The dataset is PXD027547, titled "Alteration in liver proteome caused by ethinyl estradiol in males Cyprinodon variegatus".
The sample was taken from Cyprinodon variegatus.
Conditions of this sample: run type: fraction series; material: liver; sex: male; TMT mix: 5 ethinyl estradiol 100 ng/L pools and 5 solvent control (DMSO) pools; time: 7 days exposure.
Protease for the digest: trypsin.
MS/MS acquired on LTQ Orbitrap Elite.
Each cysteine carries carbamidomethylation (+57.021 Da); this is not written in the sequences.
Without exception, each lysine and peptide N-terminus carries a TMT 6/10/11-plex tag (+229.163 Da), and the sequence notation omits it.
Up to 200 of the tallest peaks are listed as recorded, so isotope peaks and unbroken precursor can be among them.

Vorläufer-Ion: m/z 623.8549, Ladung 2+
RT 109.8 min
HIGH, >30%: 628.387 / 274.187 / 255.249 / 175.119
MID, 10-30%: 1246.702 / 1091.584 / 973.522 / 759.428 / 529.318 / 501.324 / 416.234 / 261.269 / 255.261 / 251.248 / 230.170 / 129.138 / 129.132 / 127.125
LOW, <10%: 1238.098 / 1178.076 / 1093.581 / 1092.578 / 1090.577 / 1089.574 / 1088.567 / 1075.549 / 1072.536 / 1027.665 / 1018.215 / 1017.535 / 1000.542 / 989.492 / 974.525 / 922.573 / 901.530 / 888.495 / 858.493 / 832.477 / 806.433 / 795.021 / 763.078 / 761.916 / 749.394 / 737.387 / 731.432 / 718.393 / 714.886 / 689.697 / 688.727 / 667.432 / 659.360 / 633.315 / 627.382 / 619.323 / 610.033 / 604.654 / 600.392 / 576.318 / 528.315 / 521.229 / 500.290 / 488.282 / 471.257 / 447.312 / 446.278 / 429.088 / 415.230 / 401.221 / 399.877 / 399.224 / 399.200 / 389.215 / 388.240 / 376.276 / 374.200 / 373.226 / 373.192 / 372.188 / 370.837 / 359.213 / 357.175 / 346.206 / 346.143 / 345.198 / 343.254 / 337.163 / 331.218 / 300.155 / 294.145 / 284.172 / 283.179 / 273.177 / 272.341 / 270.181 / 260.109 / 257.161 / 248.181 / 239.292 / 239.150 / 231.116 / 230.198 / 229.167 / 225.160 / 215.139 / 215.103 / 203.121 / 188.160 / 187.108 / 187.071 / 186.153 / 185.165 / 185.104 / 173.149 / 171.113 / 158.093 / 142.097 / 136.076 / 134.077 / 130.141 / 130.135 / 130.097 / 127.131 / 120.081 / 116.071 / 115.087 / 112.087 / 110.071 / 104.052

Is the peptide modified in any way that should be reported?
No modifications to list.

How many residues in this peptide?
The peptide is 9 residues long.

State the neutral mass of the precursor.
Multiplying (m/z − 1.00728) by 2 gives a neutral mass of 1245.695 Da.

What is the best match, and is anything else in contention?
#1 EGLVMVDVR - high, 99%

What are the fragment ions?
- 104.052: immonium M
- 112.087: immonium R-NH3
- 127.125: reporter
- 127.131: reporter
- 129.132: reporter
- 129.138: reporter
- 130.135: reporter
- 130.141: reporter
- 158.093: y1-NH3
- 171.113: internal GL
- 175.119: y1
- 187.108: internal VD-CO
- 203.121: internal VM-CO
- 215.103: internal VD
- 230.170: intact tag
- 231.116: internal VM
- 257.161: y2-NH3
- 270.181: internal GLV
- 274.187: y2
- 331.218: a1
- 346.143: internal MVD
- 359.213: b1
- 372.188: y3-NH3
- 373.192: y3-NH3 M+1
- 388.240: a2
- 389.215: y3
- 401.221: internal GLVM
- 416.234: b2
- 471.257: y4-NH3
- 488.282: y4
- 501.324: a3
- 529.318: b3
- 600.392: a4
- 619.323: y5
- 628.387: b4
- 718.393: y6
- 731.432: a5
- 759.428: b5
- 858.493: b6
- 888.495: y8
- 973.522: b7
- 974.525: b7 M+1
- 1246.702: prec

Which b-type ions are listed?
b1, b2, b3, b4, b5, b6 and b7.

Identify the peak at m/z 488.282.
The peak at m/z 488.282 is y4: the last 4 residues (VDVR), charge 1+.